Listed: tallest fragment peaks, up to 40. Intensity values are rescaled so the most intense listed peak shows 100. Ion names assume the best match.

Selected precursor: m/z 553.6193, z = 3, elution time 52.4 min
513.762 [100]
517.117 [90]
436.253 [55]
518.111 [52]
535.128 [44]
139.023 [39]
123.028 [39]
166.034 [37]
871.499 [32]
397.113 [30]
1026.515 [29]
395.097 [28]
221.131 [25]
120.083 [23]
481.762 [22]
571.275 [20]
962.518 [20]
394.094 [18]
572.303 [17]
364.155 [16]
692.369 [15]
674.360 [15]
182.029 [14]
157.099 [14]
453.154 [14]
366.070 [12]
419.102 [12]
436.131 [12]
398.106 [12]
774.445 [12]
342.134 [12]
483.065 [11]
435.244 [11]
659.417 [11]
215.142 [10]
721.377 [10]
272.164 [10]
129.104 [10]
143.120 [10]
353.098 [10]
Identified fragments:
- 120.083: immonium F
- 129.104: a_2
- 157.099: b_2
- 272.164: GLT internal
- 342.134: DPE internal
- 364.155: TFD internal
- 435.244: y_3
- 481.762: y_8-CH4SO++
- 513.762: y_8++
- 571.275: y_9++
- 572.303: y_4
- 962.518: y_8-CH4SO
- 1026.515: y_8
Putative peptide: VGLTFDPEDIHIM(+15.99)R - 90%
Modified residues: oxidation on M13 | Molecular formula: C73H115N19O23S | Calculated mass: 1657.8134 Da | Precursor error: +13.7 ppm | Cleavages seen: 5 of 13 | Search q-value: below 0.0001 | Order not shown by the fragments: V1-G2, L3-F5, P7-I10, I12-R14

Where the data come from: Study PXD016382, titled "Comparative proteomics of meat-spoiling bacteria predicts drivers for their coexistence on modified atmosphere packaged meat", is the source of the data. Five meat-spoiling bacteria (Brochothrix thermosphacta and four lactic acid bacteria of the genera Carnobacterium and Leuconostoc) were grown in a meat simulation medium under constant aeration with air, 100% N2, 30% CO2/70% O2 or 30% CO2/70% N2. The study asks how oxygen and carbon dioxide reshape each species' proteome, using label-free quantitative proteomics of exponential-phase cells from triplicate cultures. The sample was digested using trypsin. Tandem mass spectra were obtained on Q Exactive HF-X by means of HCD fragmentation.